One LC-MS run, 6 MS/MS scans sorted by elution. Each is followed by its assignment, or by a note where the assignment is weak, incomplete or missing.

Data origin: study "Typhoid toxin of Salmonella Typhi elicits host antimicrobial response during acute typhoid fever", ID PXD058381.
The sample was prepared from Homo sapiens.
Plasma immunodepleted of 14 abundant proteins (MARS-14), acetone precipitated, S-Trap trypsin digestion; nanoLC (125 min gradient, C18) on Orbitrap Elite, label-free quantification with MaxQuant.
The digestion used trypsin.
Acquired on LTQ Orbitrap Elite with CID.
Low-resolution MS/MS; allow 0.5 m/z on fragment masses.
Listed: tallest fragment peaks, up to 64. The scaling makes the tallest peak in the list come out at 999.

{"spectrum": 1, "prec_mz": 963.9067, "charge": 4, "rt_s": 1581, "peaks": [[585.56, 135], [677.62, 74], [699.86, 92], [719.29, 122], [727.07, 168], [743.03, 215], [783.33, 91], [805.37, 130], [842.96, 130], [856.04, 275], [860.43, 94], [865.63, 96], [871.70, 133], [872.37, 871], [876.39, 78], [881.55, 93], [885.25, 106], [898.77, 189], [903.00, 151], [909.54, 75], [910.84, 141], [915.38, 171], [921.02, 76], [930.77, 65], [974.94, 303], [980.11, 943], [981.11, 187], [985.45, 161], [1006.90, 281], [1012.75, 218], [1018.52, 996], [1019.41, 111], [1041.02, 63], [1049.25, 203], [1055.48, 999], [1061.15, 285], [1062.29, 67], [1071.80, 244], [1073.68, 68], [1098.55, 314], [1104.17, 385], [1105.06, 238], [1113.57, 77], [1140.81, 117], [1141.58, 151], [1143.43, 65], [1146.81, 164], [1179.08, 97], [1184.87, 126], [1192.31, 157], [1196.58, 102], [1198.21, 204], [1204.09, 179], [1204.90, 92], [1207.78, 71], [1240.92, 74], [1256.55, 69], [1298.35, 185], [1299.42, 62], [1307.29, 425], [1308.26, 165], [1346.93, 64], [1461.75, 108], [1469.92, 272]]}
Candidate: DQGNQEQDPNISNGEEEEEKEPGEVGTHNDNQER via the M+1 peak (25%) / DQGNQEQDPNISNGEEEEEKEPGEVGTHNDN(+0.98)QER (20%) / DQGNQEQDPNISNGEEEEEKEPGEVGTHN(+0.98)DNQER (15%) / DQGNQEQDPNISN(+0.98)GEEEEEKEPGEVGTHNDNQER (15%)
Matched peaks (best match):
585.56 → y10^2+
727.07 → y13^2+
1049.25 → y18^2+
699.86 → y18^3+
1113.57 → y19^2+
842.96 → y22^3+
1307.29 → y23^2+
909.54 → y24^3+
980.11 → y26^3+
1018.52 → y27^3+
1061.15 → y28^3+
1104.17 → y29^3+
1146.81 → y30^3+
1184.87 → y31^3+
915.38 → b8
1071.80 → b19^2+
783.33 → b7-NH3
1461.75 → b27-H2O^2+

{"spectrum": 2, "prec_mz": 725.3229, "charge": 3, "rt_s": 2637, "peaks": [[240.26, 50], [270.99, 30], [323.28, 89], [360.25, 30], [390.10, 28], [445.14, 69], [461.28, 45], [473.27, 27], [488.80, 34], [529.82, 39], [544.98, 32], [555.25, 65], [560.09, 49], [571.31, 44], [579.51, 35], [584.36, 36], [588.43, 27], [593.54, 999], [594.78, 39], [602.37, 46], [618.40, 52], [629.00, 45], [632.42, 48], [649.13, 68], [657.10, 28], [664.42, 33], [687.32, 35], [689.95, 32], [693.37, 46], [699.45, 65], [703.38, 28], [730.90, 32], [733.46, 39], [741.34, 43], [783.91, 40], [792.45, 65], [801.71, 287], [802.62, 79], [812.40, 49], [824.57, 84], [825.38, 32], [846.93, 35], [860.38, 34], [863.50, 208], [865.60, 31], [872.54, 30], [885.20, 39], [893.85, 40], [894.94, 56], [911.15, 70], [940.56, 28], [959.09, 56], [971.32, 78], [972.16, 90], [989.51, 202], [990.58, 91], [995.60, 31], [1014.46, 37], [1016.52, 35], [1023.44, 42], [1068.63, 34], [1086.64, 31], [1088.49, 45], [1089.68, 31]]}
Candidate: C(+39.99)EDGKWTEPPKC(+57.02)IEGQEK (70%)
Matched peaks:
461.28 → y4
703.38 → y6
863.50 → y7
1088.49 → y9
544.98 → y9^2+
593.54 → y10^2+
801.71 → y13^2+
865.60 → y14^2+
445.14 → b4
860.38 → b7
989.51 → b8
1086.64 → b9
555.25 → b5-H2O
741.34 → b6-H2O
360.25 → a3
990.58 → b8 iso1
1089.68 → y9 iso1

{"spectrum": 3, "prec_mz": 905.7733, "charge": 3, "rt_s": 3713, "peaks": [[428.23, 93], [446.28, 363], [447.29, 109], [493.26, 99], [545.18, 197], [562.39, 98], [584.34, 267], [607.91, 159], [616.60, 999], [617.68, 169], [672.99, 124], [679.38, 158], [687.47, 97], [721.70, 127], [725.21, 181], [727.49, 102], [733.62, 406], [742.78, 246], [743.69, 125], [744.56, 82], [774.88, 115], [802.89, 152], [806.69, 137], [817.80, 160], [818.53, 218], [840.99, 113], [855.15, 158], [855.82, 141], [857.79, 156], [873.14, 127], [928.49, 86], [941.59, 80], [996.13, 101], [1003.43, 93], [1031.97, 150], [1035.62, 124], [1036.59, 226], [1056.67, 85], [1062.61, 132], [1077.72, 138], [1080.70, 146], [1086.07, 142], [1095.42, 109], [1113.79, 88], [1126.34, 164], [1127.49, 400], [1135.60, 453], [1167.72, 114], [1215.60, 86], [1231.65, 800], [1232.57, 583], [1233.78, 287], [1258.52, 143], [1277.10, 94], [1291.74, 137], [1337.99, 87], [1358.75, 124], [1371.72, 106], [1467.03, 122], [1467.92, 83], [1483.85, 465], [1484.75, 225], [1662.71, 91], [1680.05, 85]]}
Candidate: EKFSDASYQSIN(+0.98)IPVTQNM(+15.99)VPSSR (60%) / EKFSDASYQ(+0.98)SINIPVTQNM(+15.99)VPSSR (20%)
Matched peaks (best match):
446.28 → y4
545.18 → y5
1035.62 → y9
1231.65 → y11
616.60 → y11^2+
672.99 → y12^2+
928.49 → b8
1056.67 → b9
1371.72 → b12
742.78 → b13^2+
840.99 → b15^2+
1086.07 → b19^2+
1135.60 → b20^2+
428.23 → y4-H2O
447.29 → y4 iso1
1232.57 → y11 iso1

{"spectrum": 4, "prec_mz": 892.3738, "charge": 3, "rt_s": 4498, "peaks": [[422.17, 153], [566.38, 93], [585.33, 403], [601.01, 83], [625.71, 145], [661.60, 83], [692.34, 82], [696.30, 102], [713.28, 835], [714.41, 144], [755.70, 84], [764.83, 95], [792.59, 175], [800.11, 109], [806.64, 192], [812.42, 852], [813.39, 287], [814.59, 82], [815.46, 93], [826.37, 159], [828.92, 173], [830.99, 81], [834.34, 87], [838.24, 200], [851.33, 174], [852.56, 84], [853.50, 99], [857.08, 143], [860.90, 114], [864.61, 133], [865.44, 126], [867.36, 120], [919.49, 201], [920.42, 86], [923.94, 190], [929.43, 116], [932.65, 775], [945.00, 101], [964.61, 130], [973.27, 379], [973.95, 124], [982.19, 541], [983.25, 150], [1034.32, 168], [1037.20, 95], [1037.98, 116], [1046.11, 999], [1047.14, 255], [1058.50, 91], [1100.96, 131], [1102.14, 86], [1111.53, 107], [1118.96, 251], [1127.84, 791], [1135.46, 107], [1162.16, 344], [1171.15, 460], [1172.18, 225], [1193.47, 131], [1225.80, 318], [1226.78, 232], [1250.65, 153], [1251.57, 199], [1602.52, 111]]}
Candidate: not identified

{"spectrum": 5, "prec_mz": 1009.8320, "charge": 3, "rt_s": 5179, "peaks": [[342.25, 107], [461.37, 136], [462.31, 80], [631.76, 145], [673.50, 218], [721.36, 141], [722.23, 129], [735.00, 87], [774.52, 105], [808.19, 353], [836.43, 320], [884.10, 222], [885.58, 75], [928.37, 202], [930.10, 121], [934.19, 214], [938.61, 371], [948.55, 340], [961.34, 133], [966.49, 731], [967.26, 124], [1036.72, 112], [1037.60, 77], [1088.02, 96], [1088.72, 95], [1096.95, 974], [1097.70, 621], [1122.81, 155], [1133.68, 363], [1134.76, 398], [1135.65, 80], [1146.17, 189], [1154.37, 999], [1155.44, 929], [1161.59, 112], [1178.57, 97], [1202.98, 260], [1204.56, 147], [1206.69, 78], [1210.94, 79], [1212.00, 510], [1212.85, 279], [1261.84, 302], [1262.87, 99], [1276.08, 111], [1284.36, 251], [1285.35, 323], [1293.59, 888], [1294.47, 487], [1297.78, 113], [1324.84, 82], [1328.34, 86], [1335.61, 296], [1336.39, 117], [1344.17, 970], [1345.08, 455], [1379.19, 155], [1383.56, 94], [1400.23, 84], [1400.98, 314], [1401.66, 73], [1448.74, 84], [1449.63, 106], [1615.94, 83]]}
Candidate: MPITYDN(+0.98)GFLFIHTDKPVYTPDQSVK (90%)
Calculated monoisotopic mass: 3026.4736 Da
Matched intensity: 46%
Bond coverage: 15 of 25
From protein: Complement C5 (C5, P01031)
Matched peaks:
461.37 → y4
673.50 → y6
774.52 → y7
1036.72 → y9
1133.68 → y10
1261.84 → y11
631.76 → y11^2+
808.19 → y14^2+
1096.95 → y19^2+
1154.37 → y20^2+
1212.00 → y21^2+
1293.59 → y22^2+
1400.23 → y24^2+
934.19 → y24^3+
1448.74 → y25^2+
966.49 → y25^3+
342.25 → b3
721.36 → b6
836.43 → b7
884.10 → b15^2+
1178.57 → b20^2+
961.34 → b25^3+
1284.36 → b22^2+ or y22-H2O^2+
1037.60 → y9 iso1
1262.87 → y11 iso1

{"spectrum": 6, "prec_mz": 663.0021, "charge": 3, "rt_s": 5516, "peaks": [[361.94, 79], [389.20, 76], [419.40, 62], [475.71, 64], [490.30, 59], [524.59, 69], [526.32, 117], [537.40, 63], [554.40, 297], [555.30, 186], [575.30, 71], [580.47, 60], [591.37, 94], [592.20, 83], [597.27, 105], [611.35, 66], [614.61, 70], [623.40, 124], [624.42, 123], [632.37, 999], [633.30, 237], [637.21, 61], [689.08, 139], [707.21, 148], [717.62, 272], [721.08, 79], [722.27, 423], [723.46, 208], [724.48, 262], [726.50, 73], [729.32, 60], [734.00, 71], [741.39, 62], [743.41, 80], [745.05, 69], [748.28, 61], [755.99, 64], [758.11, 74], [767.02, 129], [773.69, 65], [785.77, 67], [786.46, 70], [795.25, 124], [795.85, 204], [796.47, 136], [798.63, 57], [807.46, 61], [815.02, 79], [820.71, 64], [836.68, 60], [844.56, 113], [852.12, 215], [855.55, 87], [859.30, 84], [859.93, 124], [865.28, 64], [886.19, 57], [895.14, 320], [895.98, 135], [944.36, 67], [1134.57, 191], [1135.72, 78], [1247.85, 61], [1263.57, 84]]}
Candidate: VVAQGVGIPEDSIFT(-18.01)MADR (50%) / VVAQGVGIPEDSIFTMAD(-18.01)R (30%)
Matched peaks (best match):
575.30 → y5
722.27 → y6
1263.57 → y11
632.37 → y11^2+
689.08 → y12^2+
717.62 → y13^2+
767.02 → y14^2+
795.85 → y15^2+
859.30 → y16^2+
895.14 → y17^2+
554.40 → b6
611.35 → b7
724.48 → b8
707.21 → b14^2+
623.40 → y11-H2O^2+
537.40 → b6-NH3
1134.57 → b12-H2O
526.32 → a6
723.46 → y6 iso1
1135.72 → b12-H2O iso1